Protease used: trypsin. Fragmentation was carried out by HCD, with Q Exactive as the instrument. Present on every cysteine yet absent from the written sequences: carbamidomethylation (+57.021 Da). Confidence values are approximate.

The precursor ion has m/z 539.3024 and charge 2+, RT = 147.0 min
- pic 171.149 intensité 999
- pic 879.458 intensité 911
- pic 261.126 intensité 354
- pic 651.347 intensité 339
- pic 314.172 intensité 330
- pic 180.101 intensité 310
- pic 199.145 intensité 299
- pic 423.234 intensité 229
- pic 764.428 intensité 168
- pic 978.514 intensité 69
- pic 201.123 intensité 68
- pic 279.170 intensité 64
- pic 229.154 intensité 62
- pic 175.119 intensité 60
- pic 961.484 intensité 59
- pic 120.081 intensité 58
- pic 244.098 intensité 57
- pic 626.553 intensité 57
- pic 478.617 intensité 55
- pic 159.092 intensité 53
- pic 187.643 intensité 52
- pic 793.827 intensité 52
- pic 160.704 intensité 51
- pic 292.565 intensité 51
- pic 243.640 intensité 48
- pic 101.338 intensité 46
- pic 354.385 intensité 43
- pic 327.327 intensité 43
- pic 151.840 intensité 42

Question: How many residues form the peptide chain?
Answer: The peptide has 9 residues.

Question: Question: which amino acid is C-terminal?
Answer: Arginine (R)

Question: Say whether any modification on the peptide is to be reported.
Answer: None.

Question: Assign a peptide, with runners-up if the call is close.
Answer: VVDIIDTFR
Assignment confidence: 99%

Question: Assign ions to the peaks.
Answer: 175.119 is y1 | 423.234 is y3 | 651.347 is y5 | 764.428 is y6 | 879.458 is y7 | 199.145 is b2 | 314.172 is b3 | 171.149 is a2 | 120.081 is Imm-F

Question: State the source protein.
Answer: TCTP domain-containing protein (LOC112295590, A9RWX8), residues 69 to 77.